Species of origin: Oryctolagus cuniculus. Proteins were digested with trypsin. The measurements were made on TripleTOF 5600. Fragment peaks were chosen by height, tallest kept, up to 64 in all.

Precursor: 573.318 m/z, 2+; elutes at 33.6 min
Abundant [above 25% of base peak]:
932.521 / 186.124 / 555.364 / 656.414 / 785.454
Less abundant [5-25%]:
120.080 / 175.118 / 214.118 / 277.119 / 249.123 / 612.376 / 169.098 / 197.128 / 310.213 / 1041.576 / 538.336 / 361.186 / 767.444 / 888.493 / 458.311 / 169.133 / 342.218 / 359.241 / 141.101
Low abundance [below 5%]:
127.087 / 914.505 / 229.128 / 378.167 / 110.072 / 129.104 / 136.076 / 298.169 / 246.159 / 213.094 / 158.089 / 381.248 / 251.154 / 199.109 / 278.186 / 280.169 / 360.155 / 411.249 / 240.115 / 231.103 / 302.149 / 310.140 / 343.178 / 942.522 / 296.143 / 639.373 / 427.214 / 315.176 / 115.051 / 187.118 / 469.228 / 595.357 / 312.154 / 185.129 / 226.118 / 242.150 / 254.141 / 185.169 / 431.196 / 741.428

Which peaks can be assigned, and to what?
{"175.118": "y1 +R", "246.159": "y2 +A", "359.241": "y3 +L", "458.311": "y4 +V", "555.364": "y5 +P", "278.186": "y5^2", "656.414": "y6 +T", "785.454": "y7 +E", "932.521": "y8 +F", "214.118": "b2 +NV", "361.186": "b3 +F", "158.089": "y1-NH3", "229.128": "y2-NH3", "342.218": "y3-NH3", "538.336": "y5-NH3", "639.373": "y6-NH3", "767.444": "y7-H2O", "914.505": "y8-H2O", "343.178": "b3-H2O", "186.124": "a2", "169.133": "internal-PV-CO", "185.129": "internal-LA", "197.128": "internal-PV", "199.109": "internal-TP", "249.123": "internal-FE-CO", "277.119": "internal-FE", "310.213": "internal-PVL", "360.155": "internal-FET-H2O", "378.167": "internal-FET", "381.248": "internal-PVLA", "120.080": "F immonium"}

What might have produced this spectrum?
NVFETPVLAR - secure, 99%

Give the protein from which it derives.
Milk fat globule EGF and factor V/VIII domain containing (G1T521), residues 491 to 500; number of other genes with the same peptide: 3.

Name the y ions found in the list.
y1, y2, y3, y4, y5, y6, y7 and y8.